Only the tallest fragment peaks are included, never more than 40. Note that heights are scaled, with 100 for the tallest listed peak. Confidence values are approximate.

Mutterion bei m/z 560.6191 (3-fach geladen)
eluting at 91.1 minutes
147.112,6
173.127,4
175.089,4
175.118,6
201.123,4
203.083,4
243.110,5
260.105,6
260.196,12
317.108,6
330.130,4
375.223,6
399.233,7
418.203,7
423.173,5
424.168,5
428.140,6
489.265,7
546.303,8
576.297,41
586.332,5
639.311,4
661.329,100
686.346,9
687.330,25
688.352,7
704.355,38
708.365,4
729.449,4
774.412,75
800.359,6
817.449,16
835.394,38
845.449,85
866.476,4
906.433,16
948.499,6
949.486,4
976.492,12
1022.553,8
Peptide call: RLEFDLAMQSNDLK
Certainty: confident
Close rivals: nothing close
PTMs: none
Calculated monoisotopic mass: 1678.8349 Da
Precursor mass error: +0.4 ppm
Share of listed intensity explained: 86%
Bonds covered: 11 of 13
Stretches of unproven order: R1-E3
Identified fragments: 147.112 y1+, 175.089 internal-AM-CO, 203.083 internal-AM, 260.105 internal-MQ, 260.196 y2+, 317.108 internal-SND, 375.223 y3+, 399.233 b3+, 418.203 y7++, 489.265 y4+, 546.303 b4+, 576.297 y5+, 661.329 b5+, 686.346 y6-H2O+, 687.330 y6-NH3+, 704.355 y6+, 774.412 b6+, 817.449 a7+, 835.394 y7+, 845.449 b7+, 906.433 y8+, 948.499 a8+, 976.492 b8+

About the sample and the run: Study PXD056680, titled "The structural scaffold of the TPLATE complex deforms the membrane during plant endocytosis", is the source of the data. Sample origin: Arabidopsis thaliana. Peptides were generated by digestion with trypsin.